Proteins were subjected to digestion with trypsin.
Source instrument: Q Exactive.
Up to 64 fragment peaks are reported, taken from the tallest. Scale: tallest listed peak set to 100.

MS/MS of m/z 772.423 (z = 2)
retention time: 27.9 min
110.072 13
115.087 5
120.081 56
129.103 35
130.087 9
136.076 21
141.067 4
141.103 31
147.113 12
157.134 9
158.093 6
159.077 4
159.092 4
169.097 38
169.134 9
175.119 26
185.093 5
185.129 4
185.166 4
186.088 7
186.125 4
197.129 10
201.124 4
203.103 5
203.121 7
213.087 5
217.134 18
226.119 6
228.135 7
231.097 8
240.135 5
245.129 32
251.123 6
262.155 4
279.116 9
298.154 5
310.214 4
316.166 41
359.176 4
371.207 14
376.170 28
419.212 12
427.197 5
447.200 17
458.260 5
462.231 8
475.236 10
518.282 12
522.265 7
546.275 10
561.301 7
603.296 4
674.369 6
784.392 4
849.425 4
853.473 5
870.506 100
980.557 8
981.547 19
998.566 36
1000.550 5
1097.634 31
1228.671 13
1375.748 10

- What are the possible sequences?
  APFMVQPVIVGTER (99%)

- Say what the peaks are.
  120.08 (immonium F) | 141.07 (int(GT-18)) | 141.10 (a2) | 158.09 (y1-17) | 159.08 (int(GT)) | 169.10 (b2) | 169.13 (int(PV-28)) | 175.12 (y1) | 197.13 (int(PV)) | 203.10 (int(TE-28)) | 213.09 (int(TE-18)) | 217.13 (int(PF-28)) | 226.12 (int(QP)) | 228.14 (int(VQ)) | 231.10 (int(TE)) | 245.13 (int(PF)) | 251.12 (int(FM-28)) | 279.12 (int(FM)) | 298.15 (b3-18) | 310.21 (int(PVI)) | 316.17 (b3) | 359.18 (int(MVQ)) | 376.17 (int(PFM)) | 462.23 (y4) | 475.24 (int(PFMV)) | 518.28 (a5) | 546.28 (b5) | 561.30 (y5) | 603.30 (int(PFMVQ)) | 853.47 (y8-17) | 870.51 (y8) | 980.56 (y9-18) | 981.55 (y9-17) | 998.57 (y9) | 1097.63 (y10) | 1228.67 (y11) | 1375.75 (y12)

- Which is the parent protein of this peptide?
  Putative Universal stress protein UspA (NITMOv2_3819, A0A0K2GH77), residues 44 to 57.

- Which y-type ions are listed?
  y1, y4, y5, y8, y9, y10, y11 and y12.

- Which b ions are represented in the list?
  b2, b3 and b5.

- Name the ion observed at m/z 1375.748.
  m/z 1375.748, ion y12, the last 12 residues (FMVQPVIVGTER), charge 1+.